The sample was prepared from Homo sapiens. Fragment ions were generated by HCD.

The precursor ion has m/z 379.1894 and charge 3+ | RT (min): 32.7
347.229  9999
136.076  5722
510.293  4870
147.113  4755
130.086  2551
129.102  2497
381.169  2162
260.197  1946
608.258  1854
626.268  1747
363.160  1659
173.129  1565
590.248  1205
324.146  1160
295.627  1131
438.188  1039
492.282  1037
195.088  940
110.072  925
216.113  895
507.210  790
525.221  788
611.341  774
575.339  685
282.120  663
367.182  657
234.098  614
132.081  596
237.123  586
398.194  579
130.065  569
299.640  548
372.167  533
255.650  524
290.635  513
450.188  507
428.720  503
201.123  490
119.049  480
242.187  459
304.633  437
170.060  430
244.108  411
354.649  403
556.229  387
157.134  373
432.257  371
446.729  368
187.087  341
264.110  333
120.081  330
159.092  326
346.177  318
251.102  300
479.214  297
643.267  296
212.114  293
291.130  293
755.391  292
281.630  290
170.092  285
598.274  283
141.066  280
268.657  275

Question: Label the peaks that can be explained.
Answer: 147.113 is y1 +K, 260.197 is y2 +L, 347.229 is y3 +S, 510.293 is y4 +Y, 255.650 is y4(2+), 611.341 is y5 +T, 755.391 is y7 +GS, 446.729 is y8(2+) +H, 244.108 is b2 +GW, 381.169 is b3 +H, 438.188 is b4 +G, 525.221 is b5 +S, 626.268 is b6 +T, 129.102 is y1-H2O, 130.086 is y1-NH3, 242.187 is y2-H2O, 492.282 is y4-H2O, 363.160 is b3-H2O, 507.210 is b5-H2O, 608.258 is b6-H2O, 304.633 is b6-H2O(2+), 216.113 is a2, 598.274 is a6, 173.129 is internal-SL-CO, 195.088 is internal-HG, 201.123 is internal-SL, 251.102 is internal-YS, 264.110 is internal-HGS-H2O, 282.120 is internal-HGS, 324.146 is internal-WH, 110.072 is Imm-H, 136.076 is Imm-Y, 159.092 is Imm-W

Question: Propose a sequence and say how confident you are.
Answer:
  GWHGSTYSLK, 99%

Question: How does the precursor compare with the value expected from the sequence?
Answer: The calculated m/z equals 379.1892; accordingly, the error equals +0.5 ppm.

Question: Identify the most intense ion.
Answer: m/z: 347.229 | Ion: y3 | Description: the last 3 residues (SLK), charge 1+

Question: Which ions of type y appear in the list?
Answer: y1, y2, y3, y4, y5, y7 and y8.

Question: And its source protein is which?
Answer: Angiopoietin-related protein 7 (ANGPTL7, O43827), residues 324 to 333.